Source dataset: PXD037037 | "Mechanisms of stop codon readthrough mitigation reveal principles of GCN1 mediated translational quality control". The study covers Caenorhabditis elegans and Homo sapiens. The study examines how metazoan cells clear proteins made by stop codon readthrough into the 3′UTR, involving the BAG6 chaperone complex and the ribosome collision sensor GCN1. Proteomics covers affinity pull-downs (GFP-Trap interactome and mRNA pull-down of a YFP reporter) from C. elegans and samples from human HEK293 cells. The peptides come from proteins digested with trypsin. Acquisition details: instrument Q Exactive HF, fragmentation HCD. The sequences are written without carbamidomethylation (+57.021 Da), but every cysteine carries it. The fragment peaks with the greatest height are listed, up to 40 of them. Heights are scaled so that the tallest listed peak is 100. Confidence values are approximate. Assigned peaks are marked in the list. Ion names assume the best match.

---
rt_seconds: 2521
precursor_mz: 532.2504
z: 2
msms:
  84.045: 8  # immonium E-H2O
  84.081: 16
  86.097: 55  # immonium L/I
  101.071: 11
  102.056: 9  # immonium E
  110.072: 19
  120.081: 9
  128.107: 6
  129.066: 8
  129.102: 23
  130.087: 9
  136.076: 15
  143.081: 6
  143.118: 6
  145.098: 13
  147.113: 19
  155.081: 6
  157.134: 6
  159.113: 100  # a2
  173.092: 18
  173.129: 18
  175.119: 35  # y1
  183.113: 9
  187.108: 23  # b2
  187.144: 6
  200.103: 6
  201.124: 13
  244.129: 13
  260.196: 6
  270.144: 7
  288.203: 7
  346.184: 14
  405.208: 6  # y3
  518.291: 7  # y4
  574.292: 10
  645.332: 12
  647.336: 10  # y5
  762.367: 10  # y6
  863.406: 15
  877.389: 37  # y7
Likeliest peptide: SVDDEITER 0.99
Mods: none | Calculated mass: 1062.4829 Da | Precursor mass error: +3.1 ppm | Explained intensity: 48% | Taxon: Caenorhabditis elegans | Order not fixed by the main ion series: S1-V2, T7-E8